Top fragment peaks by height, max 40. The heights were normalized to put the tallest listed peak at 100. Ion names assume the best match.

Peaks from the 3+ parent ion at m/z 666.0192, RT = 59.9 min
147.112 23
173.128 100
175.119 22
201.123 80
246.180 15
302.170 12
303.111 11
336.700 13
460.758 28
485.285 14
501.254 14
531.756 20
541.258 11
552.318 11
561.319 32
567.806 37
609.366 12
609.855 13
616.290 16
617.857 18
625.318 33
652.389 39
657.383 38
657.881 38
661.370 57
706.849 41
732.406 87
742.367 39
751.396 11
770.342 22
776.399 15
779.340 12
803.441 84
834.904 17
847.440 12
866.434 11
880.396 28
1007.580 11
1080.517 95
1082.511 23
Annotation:
mz,ion
147.112,y(1) +K
246.180,y(2) +V
661.370,y(6)
732.406,y(7) +A
803.441,y(8) +A
201.123,b(2) +SL
302.170,b(3) +T
1080.517,b(10)
531.756,b(10)-H2O^2+
173.128,a(2)
303.111,int. GNM
Hits:
1. SLTYKESGVDIAAGNMLVK (99%)
Mods: none; Molecular formula: C87H146N22O29S; Calculated mass: 1995.0347 Da; Explained intensity: 48%; Protein match: Trifunctional purine biosynthetic protein adenosine-3 (GART, P22102); Protein's organism: Homo sapiens; Observed mass: 1995.036 Da; Stretches of unproven order: S1-L2, Y4-D10, G14-L17

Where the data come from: Taxonomy: Homo sapiens. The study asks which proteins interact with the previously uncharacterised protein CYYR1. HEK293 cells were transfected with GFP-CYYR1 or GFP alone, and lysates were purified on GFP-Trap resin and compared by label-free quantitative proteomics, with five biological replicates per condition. Protein cleavage by trypsin. Fragmentation by HCD; spectra measured on Q Exactive HF-X.